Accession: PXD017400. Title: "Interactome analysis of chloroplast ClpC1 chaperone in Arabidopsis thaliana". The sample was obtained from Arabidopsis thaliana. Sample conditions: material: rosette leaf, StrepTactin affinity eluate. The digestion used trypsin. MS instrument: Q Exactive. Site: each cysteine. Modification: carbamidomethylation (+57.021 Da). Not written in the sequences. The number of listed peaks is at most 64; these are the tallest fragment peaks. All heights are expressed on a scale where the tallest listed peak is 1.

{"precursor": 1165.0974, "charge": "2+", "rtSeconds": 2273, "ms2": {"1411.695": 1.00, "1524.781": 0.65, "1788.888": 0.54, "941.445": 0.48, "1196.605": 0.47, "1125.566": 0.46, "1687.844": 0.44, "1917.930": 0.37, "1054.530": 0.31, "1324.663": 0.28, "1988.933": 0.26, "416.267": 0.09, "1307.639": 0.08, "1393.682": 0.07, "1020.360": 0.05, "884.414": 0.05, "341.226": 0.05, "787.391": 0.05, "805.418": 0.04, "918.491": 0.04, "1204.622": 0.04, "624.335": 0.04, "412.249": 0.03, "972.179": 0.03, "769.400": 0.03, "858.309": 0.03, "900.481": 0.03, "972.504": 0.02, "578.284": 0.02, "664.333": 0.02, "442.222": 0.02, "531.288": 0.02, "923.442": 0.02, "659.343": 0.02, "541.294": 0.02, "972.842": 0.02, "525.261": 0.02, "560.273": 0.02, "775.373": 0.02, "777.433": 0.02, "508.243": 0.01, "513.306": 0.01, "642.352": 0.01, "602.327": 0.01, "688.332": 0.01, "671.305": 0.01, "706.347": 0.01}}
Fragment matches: y4 (416.27), y5 +D (531.29), y6 +A (602.33), y9 +D(-h2o)AN (884.41), y10 +G (941.45), y11 +L (1054.53), y12 +A (1125.57), y13 +A (1196.61), y14 +Q (1324.66), y15 +S (1411.70), y15^2+ (706.35), y16 +L (1524.78), y17 +Y (1687.84), y18 +T (1788.89), y19 +E (1917.93), b5 (541.29), b6 +T (642.35), b7 +Y (805.42), b8 +L (918.49), b11 +SQA (1204.62), y8-H2O (769.40), y10-H2O (923.44), y14-NH3 (1307.64), y15-H2O (1393.68), b6-H2O (624.34), b8-H2O (900.48), a5 (513.31)
Rank 1: VQLAETYLSQAALGD(-h2o)ANADAIGR (leaning, 65%)